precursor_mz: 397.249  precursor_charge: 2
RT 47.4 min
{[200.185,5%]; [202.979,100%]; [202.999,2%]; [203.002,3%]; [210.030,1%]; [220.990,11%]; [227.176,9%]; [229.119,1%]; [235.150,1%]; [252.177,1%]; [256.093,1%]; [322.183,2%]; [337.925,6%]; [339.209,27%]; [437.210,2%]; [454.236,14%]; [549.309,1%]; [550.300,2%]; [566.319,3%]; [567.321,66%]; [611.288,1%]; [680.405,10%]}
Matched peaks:
m/z 252.18: y2 +AR[Label:13C(6)]
m/z 339.21: y3 +S
m/z 454.24: y4 +D
m/z 567.32: y5 +L
m/z 680.41: y6 +I
m/z 227.18: b2 +LI
m/z 235.15: y2-NH3
m/z 322.18: y3-NH3
m/z 437.21: y4-NH3
m/z 549.31: y5-H2O
m/z 550.30: y5-NH3
m/z 229.12: LD internal
Ranking:
  LILDSAR[Label:13C(6)], probability 0.99
Formula: C28[13C]6H62N10O11 | Theoretical neutral mass: 792.4801 Da | Matched intensity: 51% | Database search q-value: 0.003 | Taxon: Homo sapiens | Neutral mass: 792.483 Da | Order not shown by the fragments: A6-R7

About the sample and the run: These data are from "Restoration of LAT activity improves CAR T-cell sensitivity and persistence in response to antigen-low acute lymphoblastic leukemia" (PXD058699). Sample source (organism): Homo sapiens. Recorded for this sample: strain: Jurkat (CD22BBz CAR clone) co-incubated with NALM6; material: cells; time: 15 min co-incubation; extract: phosphopeptides (TiO2 and Fe-NTA enrichment); fraction: high pH fraction 11. The proteins were cleaved with trypsin. These are HCD spectra acquired on Q Exactive HF-X.